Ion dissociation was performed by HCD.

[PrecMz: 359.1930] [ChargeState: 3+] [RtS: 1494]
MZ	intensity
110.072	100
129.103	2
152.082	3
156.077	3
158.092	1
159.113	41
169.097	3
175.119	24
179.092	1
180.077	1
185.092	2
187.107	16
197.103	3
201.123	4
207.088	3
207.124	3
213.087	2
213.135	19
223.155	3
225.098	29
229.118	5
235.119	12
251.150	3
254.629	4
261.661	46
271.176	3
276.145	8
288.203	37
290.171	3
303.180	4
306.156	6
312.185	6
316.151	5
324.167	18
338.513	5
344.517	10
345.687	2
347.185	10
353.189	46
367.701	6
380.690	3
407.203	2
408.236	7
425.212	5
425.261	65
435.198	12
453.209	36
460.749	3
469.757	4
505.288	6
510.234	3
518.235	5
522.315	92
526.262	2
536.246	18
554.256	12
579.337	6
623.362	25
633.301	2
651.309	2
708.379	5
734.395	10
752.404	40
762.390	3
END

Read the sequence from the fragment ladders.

Precursor m/z 359.1930, charge 3+, neutral mass 1074.557 Da.

The y ladder begins at 19.018 (water plus a proton) and is read from the C-terminus:
y1 175.119: +156.101 = R
y2 288.203: +113.084 = L/I
y3 425.261: +137.058 = H
y4 522.315: +97.054 = P
y5 623.362: +101.047 = T
y6 752.404: +129.042 = E
Intact peptide (MH+) less the final y ion: 323.16 = a gap (residues unknown)

b ions read from the N-terminal end; the starting point is a proton (1.007):
b2 225.098: +224.091 = a gap that fits H + S (order open)
b3 324.167: +99.069 = V
b4 453.209: +129.042 = E
b5 554.256: +101.047 = T
b6 651.309: +97.053 = P
The whole peptide (MH+ - H2O) lies 406.24 above the last b ion, matching a gap (residues unknown)

Putting the steps together: [224.091 Da]VETPHLR. This is not a full sequence. L stands for leucine or isoleucine, which have the same mass.

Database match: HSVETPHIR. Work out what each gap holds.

224.091 = HS (calculated 224.091)
Peptide mass: 1074.557 Da (calculated).

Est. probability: 99%
Annotation: 110.07 (immonium H); 158.09 (y1-NH3); 159.11 (SV-CO internal); 169.10 (SV-H2O internal); 175.12 (y1); 187.11 (SV internal); 197.10 (a2); 201.12 (VE-CO internal); 207.09 (b2-H2O); 207.12 (PH-CO internal); 213.14 (y3²⁺); 223.16 (HI-CO internal); 225.10 (b2); 229.12 (VE internal); 235.12 (PH internal); 251.15 (HI internal); 261.66 (y4²⁺); 271.18 (y2-NH3); 288.20 (y2); 303.18 (y5-H2O²⁺); 306.16 (b3-H2O); 312.19 (y5²⁺); 316.15 (SVE internal); 324.17 (b3); 353.19 (parent-H2O³⁺); 367.70 (y6-H2O²⁺); 408.24 (y3-NH3); 425.21 (a4); 425.26 (y3); 435.20 (b4-H2O); 453.21 (b4); 460.75 (y8-H2O²⁺); 469.76 (y8²⁺); 505.29 (y4-NH3); 522.32 (y4); 526.26 (a5); 536.25 (b5-H2O); 554.26 (b5); 623.36 (y5); 633.30 (b6-H2O); 651.31 (b6); 734.40 (y6-H2O); 752.40 (y6)